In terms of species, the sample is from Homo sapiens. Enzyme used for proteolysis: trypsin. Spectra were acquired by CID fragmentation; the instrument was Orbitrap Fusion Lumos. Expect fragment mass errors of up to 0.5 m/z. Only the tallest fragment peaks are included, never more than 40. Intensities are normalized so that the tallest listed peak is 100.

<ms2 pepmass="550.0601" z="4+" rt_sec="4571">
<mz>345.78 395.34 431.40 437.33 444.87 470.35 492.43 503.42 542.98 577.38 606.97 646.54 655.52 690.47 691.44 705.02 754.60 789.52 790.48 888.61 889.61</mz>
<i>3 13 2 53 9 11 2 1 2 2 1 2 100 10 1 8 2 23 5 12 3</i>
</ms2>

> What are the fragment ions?
655.52: y_9^2 | 437.33: y_9^3 | 705.02: y_10^2 +V | 470.35: y_10^3 | 754.60: y_11^2 +V | 577.38: b_3 +(tmt)-PSY | 690.47: b_4 +L | 345.78: b_4^2 | 789.52: b_5 +V | 395.34: b_5^2 | 888.61: b_6 +V | 444.87: b_6^2 | 691.44: b_4+i | 790.48: b_5+i | 889.61: b_6+i

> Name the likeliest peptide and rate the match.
{"(tmt)-PSYLVVPQTGFHHEK(tmt)": "99%"}

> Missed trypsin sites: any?
Zero missed sites.

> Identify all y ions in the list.
y9, y10 and y11.

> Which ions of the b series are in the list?
b3, b4, b5 and b6.

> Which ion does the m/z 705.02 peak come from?
Peak m/z 705.02 -> y_10^2: the last 10 residues (VPQTGFHHEK), charge 2+.